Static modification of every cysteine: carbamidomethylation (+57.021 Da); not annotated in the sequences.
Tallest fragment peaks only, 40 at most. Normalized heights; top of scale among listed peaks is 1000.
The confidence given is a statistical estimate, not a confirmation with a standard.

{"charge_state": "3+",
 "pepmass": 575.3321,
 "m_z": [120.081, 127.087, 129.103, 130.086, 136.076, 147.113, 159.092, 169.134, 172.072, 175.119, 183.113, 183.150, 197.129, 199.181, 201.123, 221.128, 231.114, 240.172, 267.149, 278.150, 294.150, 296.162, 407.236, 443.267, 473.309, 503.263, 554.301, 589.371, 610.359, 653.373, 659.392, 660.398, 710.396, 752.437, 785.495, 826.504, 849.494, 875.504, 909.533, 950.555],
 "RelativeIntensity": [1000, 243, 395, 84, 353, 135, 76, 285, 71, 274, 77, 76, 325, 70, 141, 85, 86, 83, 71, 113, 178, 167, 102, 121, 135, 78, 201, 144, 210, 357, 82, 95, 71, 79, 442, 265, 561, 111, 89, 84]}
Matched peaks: {"imm. F": 120.081, "y7": 849.494, "y7-CH4SO": 785.495, "y1-H2O": 129.103, "y5": 653.373, "internal PV": 197.129, "internal PV-CO": 169.134, "b5-NH3": 610.359, "y4": 554.301, "y2": 294.150, "y5-CH4SO": 589.371, "y1": 147.113, "internal PVVF": 443.267, "b7": 875.504, "y3": 407.236, "y8": 950.555, "y1-NH3": 130.086, "b11++": 659.392, "y6": 752.437}
Call: KLDVK(+43.01)FTPVVFIM(+15.99)K
Probability correct: 0.60
Next best: K(+43.01)LDVKFTPVVFIM(+15.99)K [0.25]
The fragments leave the site open.

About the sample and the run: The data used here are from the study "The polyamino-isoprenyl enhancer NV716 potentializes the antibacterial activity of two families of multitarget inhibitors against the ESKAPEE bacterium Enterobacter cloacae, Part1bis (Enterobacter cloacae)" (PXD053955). This one is from Enterobacter cloacae. The sample: strain: ATCC 23355; material: cell lysate; extract: streptavidin enrichment of click-labelled proteins. The peptides come from proteins digested with trypsin. Acquisition instrument: Q Exactive Plus. Where isotope peaks gave a fragment's charge, it was converted to its singly charged m/z.